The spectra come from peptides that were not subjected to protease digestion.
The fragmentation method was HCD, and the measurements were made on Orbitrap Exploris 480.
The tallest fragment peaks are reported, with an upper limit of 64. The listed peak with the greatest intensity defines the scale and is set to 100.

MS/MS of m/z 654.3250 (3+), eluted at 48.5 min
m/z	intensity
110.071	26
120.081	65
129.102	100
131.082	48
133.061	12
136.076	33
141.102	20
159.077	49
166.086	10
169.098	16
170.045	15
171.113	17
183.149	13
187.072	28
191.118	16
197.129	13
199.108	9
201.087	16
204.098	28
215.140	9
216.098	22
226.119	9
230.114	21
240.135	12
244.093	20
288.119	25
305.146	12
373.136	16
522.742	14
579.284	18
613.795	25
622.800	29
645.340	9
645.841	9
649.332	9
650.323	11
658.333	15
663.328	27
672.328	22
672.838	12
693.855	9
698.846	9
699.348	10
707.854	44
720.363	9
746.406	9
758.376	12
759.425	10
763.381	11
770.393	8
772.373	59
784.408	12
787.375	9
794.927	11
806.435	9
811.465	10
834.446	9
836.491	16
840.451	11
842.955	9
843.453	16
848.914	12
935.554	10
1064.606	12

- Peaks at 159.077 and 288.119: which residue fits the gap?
  With a residue mass of 129.043, glutamate (E) matches the gap of 129.042.

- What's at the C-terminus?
  Alanine (A).

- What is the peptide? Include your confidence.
  1. SAEKAYHEQLSVAEITNA 0.99

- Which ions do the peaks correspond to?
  {"y(2)": 204.098, "y(3)": 305.146, "b(2)": 159.077, "b(3)": 288.119, "b(7)": 787.375, "b(9)++": 522.742, "b(10)++": 579.284, "b(11)++": 622.800, "b(12)++": 672.328, "b(13)++": 707.854, "b(14)++": 772.373, "y(2)-NH3": 187.072, "b(11)-H2O++": 613.795, "b(12)-H2O++": 663.328, "b(13)-H2O++": 698.846, "a(2)": 131.082, "internal VA": 171.113, "internal IT-H2O": 197.129, "internal AE": 201.087, "internal IT": 215.140, "internal TN": 216.098, "imm H": 110.071, "imm Y": 136.076, "b(13)-H2O++ 13C": 699.348}

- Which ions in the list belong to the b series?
  b2, b3, b7, b9, b10, b11, b12, b13 and b14.

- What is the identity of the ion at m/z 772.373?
  The ion b(14)++ gives the peak at m/z 772.373; it corresponds to the first 14 residues (SAEKAYHEQLSVAE), charge 2+.

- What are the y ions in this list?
  y2 and y3.

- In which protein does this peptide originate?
  Tubulin alpha-1A chain (TUBA1A, Q71U36, Homo sapiens), residues 277 to 294 (other genes whose proteins hold it: 4).